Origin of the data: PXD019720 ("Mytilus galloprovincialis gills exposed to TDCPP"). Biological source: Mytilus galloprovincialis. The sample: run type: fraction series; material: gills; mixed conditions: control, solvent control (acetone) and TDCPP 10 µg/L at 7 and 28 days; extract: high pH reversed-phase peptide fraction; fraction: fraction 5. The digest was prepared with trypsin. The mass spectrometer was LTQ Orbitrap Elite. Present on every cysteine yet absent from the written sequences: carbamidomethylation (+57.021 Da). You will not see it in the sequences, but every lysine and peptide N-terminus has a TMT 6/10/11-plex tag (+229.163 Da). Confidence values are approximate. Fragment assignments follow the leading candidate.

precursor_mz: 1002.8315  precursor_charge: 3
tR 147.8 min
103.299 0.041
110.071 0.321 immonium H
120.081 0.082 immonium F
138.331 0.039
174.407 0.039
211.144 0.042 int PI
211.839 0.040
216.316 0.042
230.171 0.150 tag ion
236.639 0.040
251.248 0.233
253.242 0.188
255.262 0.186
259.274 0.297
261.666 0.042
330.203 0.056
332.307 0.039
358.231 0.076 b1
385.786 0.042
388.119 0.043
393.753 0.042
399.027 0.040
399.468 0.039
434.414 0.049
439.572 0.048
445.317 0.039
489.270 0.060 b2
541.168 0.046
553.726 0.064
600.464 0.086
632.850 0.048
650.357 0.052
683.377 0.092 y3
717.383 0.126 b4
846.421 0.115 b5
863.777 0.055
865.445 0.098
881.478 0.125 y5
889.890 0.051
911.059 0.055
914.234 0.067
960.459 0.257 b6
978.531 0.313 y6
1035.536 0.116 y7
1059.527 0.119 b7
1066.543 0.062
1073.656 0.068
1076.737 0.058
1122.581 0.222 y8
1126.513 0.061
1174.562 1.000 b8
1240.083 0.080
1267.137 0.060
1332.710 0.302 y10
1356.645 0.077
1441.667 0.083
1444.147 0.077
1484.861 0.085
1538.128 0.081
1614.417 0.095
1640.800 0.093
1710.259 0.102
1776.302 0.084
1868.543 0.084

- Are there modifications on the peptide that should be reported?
  No modification to report.

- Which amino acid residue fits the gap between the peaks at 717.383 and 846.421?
  The two peaks differ by 129.038; this matches glutamate (E), residue mass 129.043.

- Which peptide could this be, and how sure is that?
  QMLDENVDHEYAPISGPPTFCK (prob. 0.99)